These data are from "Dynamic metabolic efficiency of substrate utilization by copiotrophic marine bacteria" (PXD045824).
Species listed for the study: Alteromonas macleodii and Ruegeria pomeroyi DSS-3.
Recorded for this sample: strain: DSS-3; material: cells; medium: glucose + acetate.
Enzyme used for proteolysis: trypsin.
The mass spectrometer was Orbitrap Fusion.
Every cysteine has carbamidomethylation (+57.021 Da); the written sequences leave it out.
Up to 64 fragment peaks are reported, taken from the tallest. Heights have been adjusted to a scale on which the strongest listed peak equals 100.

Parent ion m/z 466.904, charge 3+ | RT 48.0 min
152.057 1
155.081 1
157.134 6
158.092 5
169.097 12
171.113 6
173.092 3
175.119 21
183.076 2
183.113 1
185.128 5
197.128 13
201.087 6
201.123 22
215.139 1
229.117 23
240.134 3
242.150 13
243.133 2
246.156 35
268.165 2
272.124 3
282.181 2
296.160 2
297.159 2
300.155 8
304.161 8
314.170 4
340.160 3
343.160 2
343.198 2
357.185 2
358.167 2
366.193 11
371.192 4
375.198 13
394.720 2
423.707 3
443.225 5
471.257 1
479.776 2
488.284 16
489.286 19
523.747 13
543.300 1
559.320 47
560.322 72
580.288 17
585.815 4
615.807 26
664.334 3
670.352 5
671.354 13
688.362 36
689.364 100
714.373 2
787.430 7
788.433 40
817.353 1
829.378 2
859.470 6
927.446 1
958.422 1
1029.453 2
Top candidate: APALAEDAAREER 0.99
PTMs: none
Explained intensity: 19%
Cleavages seen: 8 of 12
Protein's organism: Ruegeria pomeroyi
Neutral mass: 1397.690 Da
Fragment annotation:
  158.092 y1-NH3+
  169.097 b2+
  175.119 y1+
  240.134 b3+
  304.161 y2+
  357.185 y6-H2O++
  366.193 y6++
  423.707 y7++
  443.225 y12+++
  523.747 y9++
  580.288 y10++
  615.807 y11++
  664.334 y12++
  829.378 y7-NH3+
  958.422 y8-NH3+
  1029.453 y9-NH3+